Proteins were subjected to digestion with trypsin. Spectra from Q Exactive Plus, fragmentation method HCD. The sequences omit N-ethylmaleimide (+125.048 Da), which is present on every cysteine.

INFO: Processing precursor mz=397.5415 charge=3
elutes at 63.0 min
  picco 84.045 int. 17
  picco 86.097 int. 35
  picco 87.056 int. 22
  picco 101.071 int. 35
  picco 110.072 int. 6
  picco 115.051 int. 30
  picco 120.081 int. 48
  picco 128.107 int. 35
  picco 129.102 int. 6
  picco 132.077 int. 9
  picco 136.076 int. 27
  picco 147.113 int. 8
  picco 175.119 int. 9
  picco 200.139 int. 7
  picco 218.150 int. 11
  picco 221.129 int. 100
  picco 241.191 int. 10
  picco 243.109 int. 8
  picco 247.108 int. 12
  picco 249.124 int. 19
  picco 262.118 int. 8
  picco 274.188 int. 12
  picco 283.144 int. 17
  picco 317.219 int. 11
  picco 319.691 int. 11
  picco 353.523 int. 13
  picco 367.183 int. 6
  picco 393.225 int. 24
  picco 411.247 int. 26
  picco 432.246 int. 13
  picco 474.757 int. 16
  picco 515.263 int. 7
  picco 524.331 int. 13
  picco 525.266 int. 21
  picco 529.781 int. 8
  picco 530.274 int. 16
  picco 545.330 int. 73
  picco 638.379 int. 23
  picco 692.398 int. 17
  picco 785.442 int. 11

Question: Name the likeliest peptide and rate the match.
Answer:
1. GGQYFNIHVR [0.99]

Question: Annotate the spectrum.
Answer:
  175.119 y1
  274.188 y2
  411.247 y3
  524.331 y4
  638.379 y5
  319.691 y5^2
  785.442 y6
  393.225 y6^2
  474.757 y7^2
  115.051 b2
  243.109 b3
  530.274 y8-NH3^2
  87.056 a2
  262.118 internal FN
  84.045 Q-NH3 immonium
  86.097 L/I immonium
  101.071 Q immonium
  110.072 H immonium
  120.081 F immonium
  136.076 Y immonium